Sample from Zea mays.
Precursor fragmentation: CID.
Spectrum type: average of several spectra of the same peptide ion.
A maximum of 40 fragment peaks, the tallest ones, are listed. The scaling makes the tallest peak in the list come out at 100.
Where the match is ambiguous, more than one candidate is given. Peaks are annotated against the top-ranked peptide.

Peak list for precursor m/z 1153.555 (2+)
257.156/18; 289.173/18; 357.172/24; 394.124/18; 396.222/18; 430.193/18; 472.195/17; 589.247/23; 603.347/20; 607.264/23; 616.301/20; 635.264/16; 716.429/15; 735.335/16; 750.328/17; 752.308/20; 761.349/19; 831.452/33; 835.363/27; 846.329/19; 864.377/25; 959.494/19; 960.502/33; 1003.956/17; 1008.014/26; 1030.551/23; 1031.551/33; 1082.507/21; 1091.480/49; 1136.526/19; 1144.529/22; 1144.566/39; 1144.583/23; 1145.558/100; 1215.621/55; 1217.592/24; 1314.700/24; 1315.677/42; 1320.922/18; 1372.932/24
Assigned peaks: y9 (959.494); y10 (1030.551); y11 (1144.583); y12 (1215.621); y13 (1314.700); b3 (357.172); b4 (472.195); b5 (635.264); b9 (1091.480); b7-17 (846.329); b10-18 (1144.529); a5 (607.264); precursor-18^2+ (1144.566); internal DYD (394.124)
Matches: {"LENDYDLEVANAEDLAELAAK": "90%"}